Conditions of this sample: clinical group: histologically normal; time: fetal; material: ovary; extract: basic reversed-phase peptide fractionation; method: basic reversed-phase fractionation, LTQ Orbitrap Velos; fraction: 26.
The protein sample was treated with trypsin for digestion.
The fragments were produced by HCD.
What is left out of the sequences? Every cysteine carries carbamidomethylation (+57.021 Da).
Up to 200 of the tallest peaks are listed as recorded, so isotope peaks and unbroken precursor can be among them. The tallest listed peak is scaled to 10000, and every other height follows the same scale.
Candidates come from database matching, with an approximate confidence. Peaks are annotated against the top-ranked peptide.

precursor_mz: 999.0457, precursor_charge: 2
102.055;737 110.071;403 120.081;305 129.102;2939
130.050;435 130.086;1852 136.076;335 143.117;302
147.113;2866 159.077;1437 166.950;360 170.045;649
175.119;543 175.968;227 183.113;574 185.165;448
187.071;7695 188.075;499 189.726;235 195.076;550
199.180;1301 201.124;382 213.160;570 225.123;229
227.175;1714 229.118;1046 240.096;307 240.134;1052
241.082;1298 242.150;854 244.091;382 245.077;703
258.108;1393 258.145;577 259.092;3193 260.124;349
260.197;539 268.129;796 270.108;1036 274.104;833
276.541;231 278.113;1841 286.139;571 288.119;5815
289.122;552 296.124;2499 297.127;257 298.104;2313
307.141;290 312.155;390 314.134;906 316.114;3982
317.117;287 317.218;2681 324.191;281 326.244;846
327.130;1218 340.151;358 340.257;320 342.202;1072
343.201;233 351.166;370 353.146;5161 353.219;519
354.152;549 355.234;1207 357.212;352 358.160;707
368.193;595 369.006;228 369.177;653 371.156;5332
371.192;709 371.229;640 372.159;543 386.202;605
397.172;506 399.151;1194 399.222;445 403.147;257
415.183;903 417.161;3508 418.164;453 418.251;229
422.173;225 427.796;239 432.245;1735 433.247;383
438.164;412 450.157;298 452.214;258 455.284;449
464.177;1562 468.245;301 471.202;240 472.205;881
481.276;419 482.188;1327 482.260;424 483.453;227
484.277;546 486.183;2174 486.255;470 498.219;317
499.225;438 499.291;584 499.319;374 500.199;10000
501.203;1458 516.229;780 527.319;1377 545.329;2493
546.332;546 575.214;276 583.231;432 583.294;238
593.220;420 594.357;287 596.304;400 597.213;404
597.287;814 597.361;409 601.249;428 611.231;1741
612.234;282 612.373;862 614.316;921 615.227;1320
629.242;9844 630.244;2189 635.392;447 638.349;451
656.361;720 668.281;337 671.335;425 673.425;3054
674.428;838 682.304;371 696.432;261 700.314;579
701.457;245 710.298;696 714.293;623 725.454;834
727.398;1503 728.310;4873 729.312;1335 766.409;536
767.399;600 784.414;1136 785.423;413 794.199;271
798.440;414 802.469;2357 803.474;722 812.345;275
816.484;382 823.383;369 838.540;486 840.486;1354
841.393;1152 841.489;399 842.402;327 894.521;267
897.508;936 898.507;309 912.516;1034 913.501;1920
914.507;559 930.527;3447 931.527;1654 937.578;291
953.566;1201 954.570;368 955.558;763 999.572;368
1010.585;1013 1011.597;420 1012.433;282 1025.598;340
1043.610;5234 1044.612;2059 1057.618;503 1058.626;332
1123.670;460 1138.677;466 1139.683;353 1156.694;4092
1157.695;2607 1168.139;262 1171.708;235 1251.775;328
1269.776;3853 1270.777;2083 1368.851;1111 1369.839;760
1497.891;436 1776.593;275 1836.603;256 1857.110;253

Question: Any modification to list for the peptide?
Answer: Yes. To be listed: cyclisation to pyroglutamate on the N-terminus.

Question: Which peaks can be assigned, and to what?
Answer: 147.113 (y1), 260.197 (y2), 317.218 (y3), 432.245 (y4), 545.329 (y5), 673.425 (y6), 802.469 (y7), 930.527 (y8), 1043.610 (y9), 1156.694 (y10), 1269.776 (y11), 635.392 (y11++), 1368.851 (y12), 1497.891 (y13), 314.134 (b3), 371.156 (b4), 500.199 (b5), 629.242 (b6), 728.310 (b7), 841.393 (b8), 129.102 (y1-H2O), 130.086 (y1-NH3), 527.319 (y5-H2O), 912.516 (y8-H2O), 913.501 (y8-NH3), 1025.598 (y9-H2O), 1138.677 (y10-H2O), 1251.775 (y11-H2O), 195.076 (b2-H2O), 296.124 (b3-H2O), 353.146 (b4-H2O), 482.188 (b5-H2O), 611.231 (b6-H2O), 710.298 (b7-H2O), 823.383 (b8-H2O), 286.139 (a3), 472.205 (a5), 601.249 (a6), 700.314 (a7), 159.077 (internal-TG), 185.165 (internal-VL-CO), 187.071 (internal-GE), 199.180 (internal-LL-CO), 201.124 (internal-EV-CO), 213.160 (internal-VL), 227.175 (internal-LL), 229.118 (internal-EV), 240.096 (internal-QE-H2O), 240.134 (internal-EK-H2O), 241.082 (internal-EE-H2O), 242.150 (internal-IQ), 258.108 (internal-QE), 258.145 (internal-EK), 259.092 (internal-EE), 260.124 (internal-TTG), 270.108 (internal-TGE-H2O), 288.119 (internal-TGE), 298.104 (internal-GEE-H2O), 316.114 (internal-GEE), 324.191 (internal-EVL-H2O), 326.244 (internal-VLL), 340.151 (internal-EEV-H2O), 340.257 (internal-LLI), 342.202 (internal-EVL), 353.219 (internal-EKL-H2O), 355.234 (internal-LIQ), 357.212 (internal-KLD), 358.160 (internal-EEV), 368.193 (internal-QEK-H2O), 371.192 (internal-IQE), 371.229 (internal-EKL), 386.202 (internal-QEK), 399.222 (internal-LDGI), 415.183 (internal-GEEV), 417.161 (internal-TGEE), 455.284 (internal-EVLL), 484.277 (internal-LIQE), 486.255 (internal-EKLD), 499.291 (internal-IQEK), 102.055 (immonium E), 188.075 (internal-GE isotope), 289.122 (internal-TGE isotope), 297.127 (b3-H2O isotope), 317.117 (internal-GEE isotope), 354.152 (b4-H2O isotope), 372.159 (b4 isotope), 418.164 (internal-TGEE isotope), 433.247 (y4 isotope), 501.203 (b5 isotope), 546.332 (y5 isotope), 612.234 (b6-H2O isotope), 630.244 (b6 isotope), 674.428 (y6 isotope), 729.312 (b7 isotope), 803.474 (y7 isotope), 842.402 (b8 isotope), 914.507 (y8-NH3 isotope), 931.527 (y8 isotope), 1044.612 (y9 isotope), 1139.683 (y10-H2O isotope), 1157.695 (y10 isotope), 1270.777 (y11 isotope)

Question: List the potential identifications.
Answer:
1. [-17.0265]-QTTGEEVLLIQEKLDGIK (prob. 99%)

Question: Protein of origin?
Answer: Microtubule-actin cross-linking factor 1, isoforms 6/7 (MACF1, O94854), residues 1650 to 1667.

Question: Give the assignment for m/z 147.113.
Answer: The peak at m/z 147.113 is assigned to y1, which represents the last residue (K), charge 1+.